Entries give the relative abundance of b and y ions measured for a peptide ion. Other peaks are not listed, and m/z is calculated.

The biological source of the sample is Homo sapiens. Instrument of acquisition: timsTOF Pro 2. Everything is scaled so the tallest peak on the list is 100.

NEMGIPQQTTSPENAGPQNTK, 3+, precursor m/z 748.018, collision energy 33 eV
  244.093,100 [b2]
  375.133,36 [b3]
  432.155,39 [b4]
  528.259,85 [y10 2+]
  545.239,60 [b5]
  587.315,56 [y5]
  644.336,56 [y6]
  715.373,34 [y7]
  770.350,29 [b7]
  829.416,29 [y8]
  849.408,96 [y16 2+]
  898.409,19 [b8]
  958.459,37 [y9]
  999.981,63 [y19 2+]
  1055.512,34 [y10]
  1100.504,52 [b10]
  1142.544,41 [y11]
  1187.536,26 [b11]
  1243.591,27 [y12]
  1344.639,40 [y13]

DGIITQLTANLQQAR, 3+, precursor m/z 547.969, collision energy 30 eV
  374.215,76 [y3]
  502.273,100 [y4]
  615.357,41 [y5]
  729.400,45 [y6]
  735.425,47 [y13 2+]
  741.414,36 [b7]
  800.437,32 [y7]
  901.485,49 [y8]
  1014.569,58 [y9]

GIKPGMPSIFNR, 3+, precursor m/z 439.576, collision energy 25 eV
  299.208,86 [b3]
  367.203,100 [y6 2+]
  436.230,42 [y3]
  453.282,42 [b5]
  549.314,61 [y4]
  573.808,82 [y10 2+]
  584.323,87 [b6]
  636.346,72 [y5]
  733.399,60 [y6]
  768.407,53 [b8]

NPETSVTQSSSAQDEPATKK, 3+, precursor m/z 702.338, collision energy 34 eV
  442.193,100 [b4]
  529.225,40 [b5]
  544.345,56 [y5]
  739.360,58 [y14 2+]
  788.894,78 [y15 2+]
  916.473,49 [y8]
  1074.543,17 [y10]

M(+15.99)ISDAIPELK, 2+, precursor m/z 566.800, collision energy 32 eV
  260.197,31 [y2]
  261.127,19 [b2]
  348.159,12 [b3]
  389.239,19 [y3]
  463.186,12 [b4]
  486.292,100 [y4]
  534.223,16 [b5]
  599.376,13 [y5]
  647.307,11 [b6]
  670.413,24 [y6]
  785.440,13 [y7]
  872.472,51 [y8]
  873.402,8 [b8]
  985.556,6 [y9]
  986.486,9 [b9]

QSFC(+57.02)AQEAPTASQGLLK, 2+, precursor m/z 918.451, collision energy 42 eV
  260.197,100 [y2]
  363.166,35 [b3]
  373.281,81 [y3]
  523.197,63 [b4]
  594.234,49 [b5]
  722.293,27 [b6]
  914.531,68 [y9]
  922.372,70 [b8]
  985.568,64 [y10]
  1114.610,34 [y11]
  1313.706,64 [y13]

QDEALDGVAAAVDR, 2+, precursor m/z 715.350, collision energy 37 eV
  373.135,52 [b3]
  460.251,66 [y4]
  602.326,99 [y6]
  672.284,78 [b6]
  758.416,24 [y8]
  828.373,42 [b8]
  873.442,74 [y9]
  986.527,33 [y10]
  1057.564,100 [y11]
  1186.606,38 [y12]

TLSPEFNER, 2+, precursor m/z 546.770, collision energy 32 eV
  302.171,79 [b3]
  418.204,40 [y3]
  565.273,75 [y4]
  694.315,42 [y5]
  791.368,100 [y6]
  878.400,16 [y7]

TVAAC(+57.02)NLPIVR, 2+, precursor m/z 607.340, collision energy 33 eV
  201.123,44 [b2]
  272.160,16 [b3]
  274.187,33 [y2]
  343.198,14 [b4]
  387.271,32 [y3]
  484.324,100 [y4]
  503.228,25 [b5]
  597.408,25 [y5]
  711.451,48 [y6]
  730.355,19 [b7]
  827.408,11 [b8]
  871.482,47 [y7]
  942.519,31 [y8]
  1013.556,36 [y9]

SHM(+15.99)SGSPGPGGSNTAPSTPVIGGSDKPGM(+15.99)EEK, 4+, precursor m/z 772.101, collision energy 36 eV
  459.166,13 [b4]
  484.698,68 [b11 2+]
  516.187,40 [b5]
  547.245,54 [y10 2+]
  585.236,52 [b13 2+]
  603.219,51 [b6]
  632.298,18 [y12 2+]
  635.759,82 [b14 2+]
  671.278,44 [b15 2+]
  706.308,52 [y6]
  719.804,48 [b16 2+]
  730.359,57 [y14 2+]
  757.293,41 [b8]
  780.882,43 [y15 2+]
  872.925,100 [y17 2+]
  908.443,63 [y18 2+]
  911.368,47 [b10]
  968.389,49 [b11]
  1093.483,24 [y10]
  1165.052,38 [y24 2+]
  1169.464,35 [b13]
  1270.512,19 [b14]
  1341.549,61 [b15]